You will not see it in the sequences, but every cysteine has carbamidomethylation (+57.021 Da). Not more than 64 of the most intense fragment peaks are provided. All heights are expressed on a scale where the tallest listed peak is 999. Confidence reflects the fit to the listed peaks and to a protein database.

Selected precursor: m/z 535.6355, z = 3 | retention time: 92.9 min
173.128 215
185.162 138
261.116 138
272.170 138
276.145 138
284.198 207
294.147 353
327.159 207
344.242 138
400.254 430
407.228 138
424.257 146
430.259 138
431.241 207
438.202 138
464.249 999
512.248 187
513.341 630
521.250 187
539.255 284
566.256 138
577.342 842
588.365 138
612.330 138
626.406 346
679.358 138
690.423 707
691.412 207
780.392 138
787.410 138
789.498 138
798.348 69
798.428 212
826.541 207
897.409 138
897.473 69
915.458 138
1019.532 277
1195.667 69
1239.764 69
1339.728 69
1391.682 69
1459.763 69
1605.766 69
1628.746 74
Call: GALSGSLETVILGLM[+15.9949]K
Conf.: very likely
Monoisotopic mass: 1603.8855 Da
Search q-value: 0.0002
Order taken from the database: G1-T9, M15-K16
Fragment annotation: 464.249 is y4; 577.342 is y5; 690.423 is y6; 513.341 is y5-CH4SO; 400.254 is y4-CH4SO; 294.147 is y2; 284.198 is int ILG; 826.541 is y8-CH4SO; 407.228 is y3; 789.498 is y7; 897.473 is b10-H2O

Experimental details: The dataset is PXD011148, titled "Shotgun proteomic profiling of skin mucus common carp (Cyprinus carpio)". Species of origin: Cyprinus carpio. Sample details: material: skin mucus; treatment: Ichthyophthirius multifiliis exposure by cohabitation; time: 9 days post-exposure; group: exposed 9 days. Cleavage enzyme: trypsin. Instrument: TripleTOF 5600.